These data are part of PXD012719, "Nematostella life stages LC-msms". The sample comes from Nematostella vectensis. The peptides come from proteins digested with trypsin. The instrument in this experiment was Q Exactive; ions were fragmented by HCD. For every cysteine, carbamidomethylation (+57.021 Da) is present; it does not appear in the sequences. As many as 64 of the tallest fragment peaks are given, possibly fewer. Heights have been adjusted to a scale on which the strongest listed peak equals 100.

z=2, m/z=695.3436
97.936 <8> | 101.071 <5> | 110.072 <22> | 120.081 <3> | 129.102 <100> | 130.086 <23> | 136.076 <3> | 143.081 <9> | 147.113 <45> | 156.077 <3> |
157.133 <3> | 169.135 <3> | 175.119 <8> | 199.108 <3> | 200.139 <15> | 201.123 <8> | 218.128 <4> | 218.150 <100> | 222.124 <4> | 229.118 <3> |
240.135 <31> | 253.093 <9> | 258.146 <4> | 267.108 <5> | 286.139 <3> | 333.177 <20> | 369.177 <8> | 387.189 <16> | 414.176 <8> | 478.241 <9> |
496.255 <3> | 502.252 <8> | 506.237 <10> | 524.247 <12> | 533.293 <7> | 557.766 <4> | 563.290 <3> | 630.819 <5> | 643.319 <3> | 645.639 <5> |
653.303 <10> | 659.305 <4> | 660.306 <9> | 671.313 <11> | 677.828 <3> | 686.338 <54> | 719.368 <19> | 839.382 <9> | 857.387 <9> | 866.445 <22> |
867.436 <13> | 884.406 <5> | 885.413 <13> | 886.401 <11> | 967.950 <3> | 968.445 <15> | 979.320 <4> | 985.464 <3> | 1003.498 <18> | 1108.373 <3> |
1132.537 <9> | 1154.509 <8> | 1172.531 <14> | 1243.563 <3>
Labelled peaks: 147.11 y1 +K | 218.15 y2 +A | 333.18 y3 +D | 533.29 y5 +SL | 719.37 y6 +W | 866.45 y7 +F | 1003.50 y8 +H | 502.25 y8++ | 1132.54 y9 +E | 630.82 y10++ +K | 258.15 b2 +EK | 387.19 b3 +E | 524.25 b4 +H | 671.31 b5 +F | 857.39 b6 +W | 1172.53 b9 +SLD | 1243.56 b10 +A | 129.10 y1-H2O | 130.09 y1-NH3 | 200.14 y2-H2O | 201.12 y2-NH3 | 557.77 y9-H2O++ | 240.14 b2-H2O | 369.18 b3-H2O | 506.24 b4-H2O | 653.30 b5-H2O | 839.38 b6-H2O | 1154.51 b9-H2O | 643.32 a5 | 686.34 p-H2O++ | 229.12 internal-LD | 267.11 internal-EH | 414.18 internal-EHF | 110.07 immonium H | 120.08 immonium F
Peptide: EKEHFWSLDAK - almost certain, 99%
Mods: none; Molecular formula: C64H92N16O19; Precursor error: +0.1 ppm; Cleavages seen: 9 of 10; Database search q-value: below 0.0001; Measured neutral mass: 1388.673 Da